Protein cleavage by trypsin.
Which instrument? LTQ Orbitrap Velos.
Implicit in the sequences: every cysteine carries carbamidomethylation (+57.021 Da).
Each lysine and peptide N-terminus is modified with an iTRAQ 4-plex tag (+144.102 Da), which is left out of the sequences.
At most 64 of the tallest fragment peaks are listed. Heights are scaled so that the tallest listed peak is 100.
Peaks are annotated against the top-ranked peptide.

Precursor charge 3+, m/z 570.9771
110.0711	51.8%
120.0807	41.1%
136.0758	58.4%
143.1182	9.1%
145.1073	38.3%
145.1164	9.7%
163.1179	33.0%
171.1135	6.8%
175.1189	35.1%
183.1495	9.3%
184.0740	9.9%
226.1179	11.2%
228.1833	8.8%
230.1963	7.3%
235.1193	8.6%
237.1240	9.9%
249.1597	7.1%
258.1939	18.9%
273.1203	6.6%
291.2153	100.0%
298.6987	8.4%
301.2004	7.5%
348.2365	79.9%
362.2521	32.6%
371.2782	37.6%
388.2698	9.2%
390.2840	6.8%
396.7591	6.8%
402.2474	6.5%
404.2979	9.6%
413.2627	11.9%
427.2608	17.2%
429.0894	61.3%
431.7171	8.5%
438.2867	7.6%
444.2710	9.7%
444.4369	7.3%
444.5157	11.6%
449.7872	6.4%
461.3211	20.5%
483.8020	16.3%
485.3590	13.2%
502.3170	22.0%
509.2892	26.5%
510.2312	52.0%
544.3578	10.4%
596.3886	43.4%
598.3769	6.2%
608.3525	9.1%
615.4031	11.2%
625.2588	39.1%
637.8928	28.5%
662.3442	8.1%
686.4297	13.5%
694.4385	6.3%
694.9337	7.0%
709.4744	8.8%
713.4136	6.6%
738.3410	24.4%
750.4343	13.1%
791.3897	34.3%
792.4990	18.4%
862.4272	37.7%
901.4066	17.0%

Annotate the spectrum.
291.22 = y1 +K, 362.25 = y2 +A, 509.29 = y3 +M(+15.99), 608.35 = y4 +V, 750.43 = y6 +AA, 502.32 = b3 +MLL, 662.34 = b4 +C, 791.39 = b5 +E, 862.43 = b6 +A, 544.36 = y4-CH4SO, 686.43 = y6-CH4SO, 145.11 = tag ion

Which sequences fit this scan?
MLLCEAVAAVM(+15.99)AK
Assignment confidence: high
Alternatives: -